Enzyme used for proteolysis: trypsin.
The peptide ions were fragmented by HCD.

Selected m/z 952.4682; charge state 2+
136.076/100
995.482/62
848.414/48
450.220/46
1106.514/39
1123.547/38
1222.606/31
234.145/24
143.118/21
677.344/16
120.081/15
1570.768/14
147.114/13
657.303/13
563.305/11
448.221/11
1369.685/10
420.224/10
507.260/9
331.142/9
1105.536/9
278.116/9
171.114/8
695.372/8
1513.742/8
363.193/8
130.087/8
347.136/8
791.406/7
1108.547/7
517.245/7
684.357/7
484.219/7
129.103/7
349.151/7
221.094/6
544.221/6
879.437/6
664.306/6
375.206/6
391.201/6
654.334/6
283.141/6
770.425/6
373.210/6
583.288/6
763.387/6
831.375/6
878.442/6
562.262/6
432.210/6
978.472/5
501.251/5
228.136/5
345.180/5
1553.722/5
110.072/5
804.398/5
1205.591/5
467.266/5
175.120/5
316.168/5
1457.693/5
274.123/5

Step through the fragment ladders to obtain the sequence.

The neutral mass calculated from the precursor m/z 952.4682 and charge 2+ is 1902.922 Da.

y ladder, read from the C-terminal end, beginning with water plus a proton (19.018):
y1 147.114: +128.096 = K
y2 234.145: +87.031 = S
y3 363.193: +129.048 = E
y4 450.220: +87.027 = S
y5 563.305: +113.085 = L/I
y6 677.344: +114.039 = N
y8 848.414: +171.070 = maybe G + N; order not shown
y9 995.482: +147.068 = F
y10 1123.547: +128.065 = Q
y11 1222.606: +99.059 = V
y12 1369.685: +147.079 = F
y14 1513.742: +144.057 = maybe G + S; order not shown
y15 1570.768: +57.026 = G
Interval from the last y ion to the full peptide (MH+): 333.16 = maybe F + W; order not shown

b series | from N-terminus | start H+ (1.007):
b2 171.114: +170.107 = maybe A + V, or G + L/I; order not shown
b4 391.201: +220.087 = maybe G + Y; order not shown
b5 448.221: +57.020 = G

Joining the ladders at b 171.114 and y 1570.768: 163.05 = Y
Joining the ladders at b 448.221 and y 1369.685: 87.03 = S

These steps get as far as <gap 170.107>YGGSFVQF<gap 171.070>NLSESK, leaving the gaps open. Mass does not tell L from I, so L stands for either.

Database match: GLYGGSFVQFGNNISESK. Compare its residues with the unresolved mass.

170.107: GL, 170.106 by calculation
171.070: GN, 171.064 by calculation
Peptide mass: 1902.911 Da (calculated).

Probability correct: 99%
Fragment assignments: 120.081 immonium F | 129.103 y(1)-H2O | 130.087 y(1)-NH3 | 136.076 immonium Y | 143.118 a(2) | 147.114 y(1) | 171.114 b(2) | 221.094 int. YG | 228.136 int. VQ | 234.145 y(2) | 278.116 int. YGG | 316.168 b(3)-H2O | 345.180 y(3)-H2O | 349.151 int. GGSF | 363.193 y(3) | 375.206 int. FVQ | 391.201 b(4) | 420.224 a(5) | 432.210 y(4)-H2O | 448.221 b(5) | 450.220 y(4) | 517.245 b(6)-H2O | 562.262 y(10)++ | 563.305 y(5) | 664.306 b(7)-H2O | 677.344 y(6) | 763.387 b(8)-H2O | 831.375 y(8)-NH3 | 848.414 y(8) | 995.482 y(9) | 1105.536 y(10)-H2O | 1106.514 y(10)-NH3 | 1123.547 y(10) | 1205.591 y(11)-NH3 | 1222.606 y(11) | 1369.685 y(12) | 1513.742 y(14) | 1553.722 y(15)-NH3 | 1570.768 y(15)